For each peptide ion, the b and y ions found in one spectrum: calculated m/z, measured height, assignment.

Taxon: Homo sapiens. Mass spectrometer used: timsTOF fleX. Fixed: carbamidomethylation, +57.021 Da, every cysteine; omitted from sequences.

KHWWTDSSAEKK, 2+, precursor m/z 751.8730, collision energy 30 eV
452.240 86 b3+
649.352 87 y6+
764.378 100 y7+
1051.505 14 y9+
1356.633 57 b11+

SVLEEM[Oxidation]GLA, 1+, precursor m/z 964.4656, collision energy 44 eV
536.238 92 y5+
558.277 76 b5+
705.312 73 b6+
778.365 100 y7+
875.418 70 b8+

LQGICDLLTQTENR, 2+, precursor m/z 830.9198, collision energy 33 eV
242.150 49 b2+
299.171 66 b3+
412.255 41 b4+
418.204 92 y3+
519.252 100 y4+
572.286 56 b5+
647.311 18 y5+
687.313 75 b6+
748.358 69 y6+
800.397 70 b7+
861.442 69 y7+
913.481 18 b8+
974.527 39 y8+
1014.529 45 b9+
1089.553 54 y9+
1142.587 68 b10+
1243.635 9 b11+
1249.584 28 y10+
1419.690 41 y12+

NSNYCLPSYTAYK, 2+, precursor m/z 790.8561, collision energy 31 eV
316.125 41 b3+
381.213 100 y3+
479.188 45 b4+
639.219 28 b5+
752.303 55 b6+
829.409 61 y7+
849.356 41 b7+
942.493 30 y8+
1102.524 26 y9+
1265.587 34 y10+
1271.536 39 b11+

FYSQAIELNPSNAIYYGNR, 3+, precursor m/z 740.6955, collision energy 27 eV
577.783 60 y10++
634.805 100 y11++
672.310 39 y5+
710.351 19 b6+
755.868 42 y13++
785.394 40 y6+
812.410 61 y14++
856.431 38 y7+
952.477 34 b8+
955.474 23 y17++
970.474 29 y8+
1057.506 18 y9+
1066.520 22 b9+

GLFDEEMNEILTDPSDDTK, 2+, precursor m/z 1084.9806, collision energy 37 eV
433.208 41 b4+
662.299 100 y6+
691.293 64 b6+
777.326 55 y7+
878.374 37 y8+
991.458 46 y9+
1065.419 22 b9+
1104.542 36 y10+
1178.503 32 b10+
1291.588 34 b11+
1347.627 7 y12+
1392.635 42 b12+

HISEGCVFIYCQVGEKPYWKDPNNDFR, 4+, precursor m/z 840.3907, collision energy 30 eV
251.150 55 b2+
503.241 52 y8++
522.253 45 b9++
684.277 22 b6+
762.353 50 y6+
783.345 15 b7+
790.386 100 y12++
877.380 49 y7+
883.418 57 y14++
930.414 15 b8+
996.982 64 y16++
1005.475 7 y8+
1043.498 46 b9+
1158.529 60 y18++
1206.561 53 b10+
1579.765 7 y12+

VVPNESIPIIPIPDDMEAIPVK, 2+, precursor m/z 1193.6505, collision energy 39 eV
343.234 8 y3+
739.398 54 b7+
1062.619 100 b10+
1159.672 11 b11+
1324.682 16 y12+

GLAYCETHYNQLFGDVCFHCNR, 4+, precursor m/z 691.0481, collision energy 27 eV
449.193 75 y3+
605.253 59 b10++
656.271 70 y10++
669.283 100 b11++
712.814 71 y11++
893.351 82 y6+
1311.536 20 y10+